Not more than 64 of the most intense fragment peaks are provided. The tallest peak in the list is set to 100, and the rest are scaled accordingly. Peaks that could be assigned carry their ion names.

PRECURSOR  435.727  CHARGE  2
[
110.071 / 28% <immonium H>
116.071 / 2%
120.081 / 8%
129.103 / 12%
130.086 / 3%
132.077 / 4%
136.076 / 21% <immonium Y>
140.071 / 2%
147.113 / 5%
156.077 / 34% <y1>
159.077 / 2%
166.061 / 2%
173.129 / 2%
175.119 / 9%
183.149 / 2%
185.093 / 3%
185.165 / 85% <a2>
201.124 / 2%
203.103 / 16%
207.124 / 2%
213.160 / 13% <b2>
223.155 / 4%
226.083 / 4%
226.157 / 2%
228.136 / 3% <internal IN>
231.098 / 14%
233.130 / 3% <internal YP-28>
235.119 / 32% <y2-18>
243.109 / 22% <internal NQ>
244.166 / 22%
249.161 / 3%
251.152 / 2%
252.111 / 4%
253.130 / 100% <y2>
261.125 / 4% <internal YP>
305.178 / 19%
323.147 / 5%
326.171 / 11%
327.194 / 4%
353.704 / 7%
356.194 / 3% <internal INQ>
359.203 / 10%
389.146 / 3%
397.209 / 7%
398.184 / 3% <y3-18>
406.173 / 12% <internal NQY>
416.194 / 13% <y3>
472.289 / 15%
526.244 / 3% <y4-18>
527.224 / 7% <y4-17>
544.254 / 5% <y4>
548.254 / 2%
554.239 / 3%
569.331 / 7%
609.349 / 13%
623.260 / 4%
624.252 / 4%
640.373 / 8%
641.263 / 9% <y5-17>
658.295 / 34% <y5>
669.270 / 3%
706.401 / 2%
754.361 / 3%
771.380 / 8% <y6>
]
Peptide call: VINQYPH - 0.99
PTMs: none
Monoisotopic mass: 869.4396 Da
Bond coverage: 6 of 6
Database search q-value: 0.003
Organism: Danio rerio
Precursor neutral mass: 869.439 Da
Specificity: one end was not made by the enzyme
Residues the ladder does not order: none

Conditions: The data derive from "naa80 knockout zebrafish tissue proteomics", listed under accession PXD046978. The sample was taken from Danio rerio. The sample: material: gut; genotype: wild type. Digestion enzyme: trypsin. How were the spectra acquired? On Orbitrap Exploris 480, using HCD.